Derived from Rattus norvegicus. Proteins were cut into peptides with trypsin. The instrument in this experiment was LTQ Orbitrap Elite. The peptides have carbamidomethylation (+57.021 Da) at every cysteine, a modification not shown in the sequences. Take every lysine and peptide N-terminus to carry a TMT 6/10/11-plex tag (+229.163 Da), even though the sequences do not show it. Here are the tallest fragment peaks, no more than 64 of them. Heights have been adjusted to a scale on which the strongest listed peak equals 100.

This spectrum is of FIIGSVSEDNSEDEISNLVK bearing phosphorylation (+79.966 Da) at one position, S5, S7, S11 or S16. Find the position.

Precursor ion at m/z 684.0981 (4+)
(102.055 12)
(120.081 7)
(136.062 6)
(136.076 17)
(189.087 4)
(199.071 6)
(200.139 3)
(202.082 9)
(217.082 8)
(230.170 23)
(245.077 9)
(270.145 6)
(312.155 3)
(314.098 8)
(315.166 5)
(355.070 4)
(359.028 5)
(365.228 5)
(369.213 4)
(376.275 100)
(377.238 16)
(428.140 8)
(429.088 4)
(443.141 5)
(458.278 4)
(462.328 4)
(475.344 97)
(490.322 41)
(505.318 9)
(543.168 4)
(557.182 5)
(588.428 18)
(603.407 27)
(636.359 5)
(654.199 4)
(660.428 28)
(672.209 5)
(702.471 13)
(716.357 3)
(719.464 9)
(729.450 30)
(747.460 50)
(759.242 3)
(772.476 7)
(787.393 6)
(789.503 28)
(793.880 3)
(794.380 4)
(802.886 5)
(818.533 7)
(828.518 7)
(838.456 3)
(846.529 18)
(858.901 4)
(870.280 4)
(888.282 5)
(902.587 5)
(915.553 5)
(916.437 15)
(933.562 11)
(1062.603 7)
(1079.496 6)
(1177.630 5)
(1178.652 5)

Judged by b7 at 933.562, b8 at 1062.603 and b9 at 1177.630, the fit is to S11 and not to S7. Localization to S11 is in line with y5 at 789.503 and y6 at 902.587; localization to S16 is not. Putting the modification on S11 matches b5 at 747.460, b6 at 846.529 and b7 at 933.562; putting it on S5 does not. Localized to S11: FIIGSVSEDNS(+79.97)EDEISNLVK.

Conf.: 99%
Labelled peaks: y1 at 376.275; y2 at 475.344; b5 at 747.460; b2 at 490.322; b5-H2O at 729.450; b4 at 660.428; y5 at 789.503; b3 at 603.407; intact tag at 230.170; b6 at 846.529; y3 at 588.428; b1 at 377.238; y4 at 702.471; E immonium at 102.055; b7 at 933.562; a5 at 719.464; int SN at 202.082; int ED at 245.077; int SE at 217.082; F immonium at 120.081; y5-NH3 at 772.476; b6-H2O at 828.518; b8 at 1062.603; a6 at 818.533; int SE-H2O at 199.071; y12-H3PO4 2+ at 787.393; y6 at 902.587; b7-H2O at 915.553; int ISN at 315.166; b9 at 1177.630; int SE-CO at 189.087; a2 at 462.328